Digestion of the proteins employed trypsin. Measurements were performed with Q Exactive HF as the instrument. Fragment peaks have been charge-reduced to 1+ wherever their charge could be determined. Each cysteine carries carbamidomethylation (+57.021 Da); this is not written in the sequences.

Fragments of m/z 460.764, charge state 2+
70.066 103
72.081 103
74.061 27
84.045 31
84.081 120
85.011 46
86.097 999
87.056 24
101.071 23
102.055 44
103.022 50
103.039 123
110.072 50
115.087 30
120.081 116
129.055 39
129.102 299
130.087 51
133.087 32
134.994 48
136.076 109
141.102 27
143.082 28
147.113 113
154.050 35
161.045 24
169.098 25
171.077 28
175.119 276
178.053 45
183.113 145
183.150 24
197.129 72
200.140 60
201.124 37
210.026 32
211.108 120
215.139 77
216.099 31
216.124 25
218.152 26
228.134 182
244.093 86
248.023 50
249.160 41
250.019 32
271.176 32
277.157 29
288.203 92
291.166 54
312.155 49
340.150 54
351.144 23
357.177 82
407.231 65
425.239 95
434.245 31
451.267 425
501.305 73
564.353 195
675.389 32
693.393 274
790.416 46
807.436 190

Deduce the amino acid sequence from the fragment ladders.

For the precursor at m/z 460.764 in charge state 2+, the neutral mass is 919.513 Da.

y-ion series, C-terminus onward, starting at 19.018 (water plus a proton):
y1 175.119: +156.101 = R
y2 288.203: +113.084 = L/I
y3 451.267: +163.064 = Y
y4 564.353: +113.086 = L/I
y5 693.393: +129.040 = E
y6 807.436: +114.043 = N
Going from the last y ion to the whole peptide (MH+): 113.08 = L/I

The b series is read from the N-terminus and starts from a proton (1.007):
b2 228.134: +227.127 = a gap that may be A + R, or L/I + N, or Q + V (this step gives no order)
b3 357.177: +129.043 = E

LNEIYIR is the matched peptide, and its calculated mass is 919.513 Da. Note that the steps do not separate L from I.

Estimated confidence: 99%
Peak annotations: y1 at 175.119, y2 at 288.203, y3 at 451.267, y4 at 564.353, y5 at 693.393, y6 at 807.436, b2 at 228.134, b3 at 357.177, y2-NH3 at 271.176, y5-H2O at 675.389, y6-NH3 at 790.416, b2-NH3 at 211.108, b3-NH3 at 340.150, a2 at 200.140, int. NE-CO at 216.099, int. NE at 244.093, int. IY-CO at 249.160, int. IY at 277.157, Imm-E-H2O at 84.045, Imm-L/I at 86.097, Imm-N at 87.056, Imm-E at 102.055, Imm-Y at 136.076